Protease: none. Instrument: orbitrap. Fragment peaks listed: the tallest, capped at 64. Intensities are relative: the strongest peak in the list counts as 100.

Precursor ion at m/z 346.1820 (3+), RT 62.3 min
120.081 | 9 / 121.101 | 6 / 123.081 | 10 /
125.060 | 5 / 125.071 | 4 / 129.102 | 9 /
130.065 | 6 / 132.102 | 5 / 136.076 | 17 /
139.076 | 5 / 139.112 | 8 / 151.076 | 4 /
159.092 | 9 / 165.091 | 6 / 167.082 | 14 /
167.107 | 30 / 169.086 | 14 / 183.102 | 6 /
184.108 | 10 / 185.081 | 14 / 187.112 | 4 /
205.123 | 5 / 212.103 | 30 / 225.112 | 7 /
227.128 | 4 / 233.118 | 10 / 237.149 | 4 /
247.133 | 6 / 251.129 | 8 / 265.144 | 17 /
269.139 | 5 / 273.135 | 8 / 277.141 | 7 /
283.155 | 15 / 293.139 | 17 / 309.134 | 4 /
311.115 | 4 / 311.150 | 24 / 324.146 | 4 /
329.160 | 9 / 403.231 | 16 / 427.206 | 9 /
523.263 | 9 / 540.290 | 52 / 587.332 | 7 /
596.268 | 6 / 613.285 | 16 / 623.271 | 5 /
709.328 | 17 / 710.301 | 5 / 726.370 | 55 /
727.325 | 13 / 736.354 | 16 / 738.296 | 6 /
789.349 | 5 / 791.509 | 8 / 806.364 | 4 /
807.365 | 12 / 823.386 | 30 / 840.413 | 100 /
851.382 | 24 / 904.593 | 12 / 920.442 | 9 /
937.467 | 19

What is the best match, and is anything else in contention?
1. VPNWHRDL (99%)

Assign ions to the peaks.
132.102  y1
159.092  immonium W
403.231  y3
523.263  y4-NH3
540.290  y4
726.370  y5
823.386  y6-NH3
840.413  y6
920.442  y7-NH3
937.467  y7

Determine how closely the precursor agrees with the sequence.
With a calculated m/z of 346.1823, the error comes to -0.8 ppm.

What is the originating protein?
GTP-binding nuclear protein Ran (RAN, P62826), residues 101 to 108.

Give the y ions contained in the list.
y1, y3, y4, y5, y6 and y7.

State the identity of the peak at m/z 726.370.
m/z 726.370 corresponds to y5, i.e. the last 5 residues (WHRDL), charge 1+.